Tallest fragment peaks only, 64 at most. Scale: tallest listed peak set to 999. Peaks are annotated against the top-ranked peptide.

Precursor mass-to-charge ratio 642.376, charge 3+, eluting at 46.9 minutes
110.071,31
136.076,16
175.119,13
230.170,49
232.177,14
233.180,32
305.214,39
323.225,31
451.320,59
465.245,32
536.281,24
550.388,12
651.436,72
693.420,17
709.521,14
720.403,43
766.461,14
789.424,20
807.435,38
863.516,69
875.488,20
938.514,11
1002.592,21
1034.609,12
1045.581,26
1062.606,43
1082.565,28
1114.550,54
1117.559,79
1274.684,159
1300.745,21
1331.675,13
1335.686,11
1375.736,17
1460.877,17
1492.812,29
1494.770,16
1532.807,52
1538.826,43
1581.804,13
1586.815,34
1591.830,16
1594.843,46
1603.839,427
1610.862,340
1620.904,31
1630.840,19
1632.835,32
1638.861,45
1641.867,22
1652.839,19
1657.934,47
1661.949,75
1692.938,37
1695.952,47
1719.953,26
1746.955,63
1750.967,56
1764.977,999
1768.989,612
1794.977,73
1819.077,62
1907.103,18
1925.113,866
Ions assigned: 451.320 (y_1+ +K[TMTpro]) | 550.388 (y_2+ +V) | 651.436 (y_3+ +T) | 766.461 (y_4+ +D) | 863.516 (y_5+ +P) | 1460.877 (y_11+) | 465.245 (b_1+ +[TMTpro]-C[Carbamidomethyl]) | 536.281 (b_2+ +A) | 720.403 (b_4+ +AL) | 807.435 (b_5+ +S) | 1062.606 (b_7+ +VR) | 1274.684 (b_9+ +PD) | 1375.736 (b_10+ +T) | 1002.592 (y_6-NH3+) | 789.424 (b_5-H2O+) | 1045.581 (b_7-NH3+) | 1034.609 (a_7+) | 1925.113 (parent+) | 305.214 (tag ion)
Likeliest peptide: [TMTpro]-C[Carbamidomethyl]AALSVRPDTVK[TMTpro] (confidence 90%)
PTMs: a TMTpro tag on the N-terminus, carbamidomethylation on C1 and a TMTpro tag on K12 | Elemental formula: C71[13C]14H147N19[15N]4O24S | Bond coverage: 9 of 11 | Precursor neutral mass: 1924.106 Da | Residues the ladder does not order: A3-L4, V6-R7

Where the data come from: The sample was prepared from Rattus norvegicus. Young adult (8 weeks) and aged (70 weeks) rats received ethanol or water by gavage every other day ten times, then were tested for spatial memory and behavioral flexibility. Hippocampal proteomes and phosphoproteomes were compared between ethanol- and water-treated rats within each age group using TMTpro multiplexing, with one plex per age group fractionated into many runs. Sample conditions: material: hippocampus; time: aged (70 weeks old at start); tmt mix: ethanol gavage and water gavage rats; fraction: 9. The digesting enzyme was trypsin. The mass spectrometer was Q Exactive HF.